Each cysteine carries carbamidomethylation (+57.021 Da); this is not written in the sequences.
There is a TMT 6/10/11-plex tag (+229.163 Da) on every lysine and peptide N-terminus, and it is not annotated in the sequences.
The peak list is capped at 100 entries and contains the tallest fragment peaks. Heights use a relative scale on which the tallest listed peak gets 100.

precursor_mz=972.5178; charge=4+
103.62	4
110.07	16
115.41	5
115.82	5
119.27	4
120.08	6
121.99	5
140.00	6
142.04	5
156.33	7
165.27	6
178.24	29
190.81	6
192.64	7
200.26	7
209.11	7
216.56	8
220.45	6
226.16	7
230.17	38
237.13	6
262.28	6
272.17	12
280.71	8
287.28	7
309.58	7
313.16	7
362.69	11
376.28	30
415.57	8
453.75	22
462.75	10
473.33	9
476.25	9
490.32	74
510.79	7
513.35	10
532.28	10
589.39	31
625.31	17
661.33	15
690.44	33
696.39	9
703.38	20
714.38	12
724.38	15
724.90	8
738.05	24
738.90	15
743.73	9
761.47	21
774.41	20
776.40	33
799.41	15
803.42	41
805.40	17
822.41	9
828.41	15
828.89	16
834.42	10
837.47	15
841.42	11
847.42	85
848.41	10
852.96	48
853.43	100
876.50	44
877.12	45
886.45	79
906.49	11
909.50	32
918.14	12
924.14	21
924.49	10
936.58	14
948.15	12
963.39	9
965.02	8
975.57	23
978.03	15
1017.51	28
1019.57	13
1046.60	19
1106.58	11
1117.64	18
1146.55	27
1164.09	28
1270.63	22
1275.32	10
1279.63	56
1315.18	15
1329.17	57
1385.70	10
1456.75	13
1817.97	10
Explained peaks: 376.28 y(1), 490.32 y(2), 589.39 y(3), 690.44 y(4), 761.47 y(5), 876.50 y(6), 975.57 y(7), 1046.60 y(8), 1117.64 y(9), 703.38 b(8)++, 738.90 b(9)++, 803.42 b(10)++, 852.96 b(11)++, 1817.97 b(12), 909.50 b(12)++, 978.03 b(13)++, 714.38 b(15)+++, 1106.58 b(16)++, 738.05 b(16)+++, 1164.09 b(17)++, 776.40 b(17)+++, 805.40 b(18)+++, 834.42 b(19)+++, 1279.63 b(20)++, 853.43 b(20)+++, 1329.17 b(21)++, 886.45 b(21)+++, 1385.70 b(22)++, 924.14 b(22)+++, 1456.75 b(24)++, 1270.63 b(20)-H2O++, 110.07 H immonium, 120.08 F immonium, 230.17 whole tag
Suggested sequence: MKPEFENAAEVLHGEADSSGVLAAVDATVNK
Reliability: near certain
PTMs: only the fixed ones; Formula: C161[13C]12H279N40[15N]3O55S; Calculated mass: 3886.0391 Da; Matched intensity: 58%; Protein match: Thioredoxin domain-containing protein (PDIA5, A0ABI7XN70); Precursor neutral mass: 3886.042 Da

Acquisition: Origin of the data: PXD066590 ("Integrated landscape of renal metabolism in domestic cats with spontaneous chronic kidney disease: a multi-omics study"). The specimen is from Felis catus. Experimental condition: material: kidney medulla. Protease: trypsin. The data come from Orbitrap Fusion Lumos.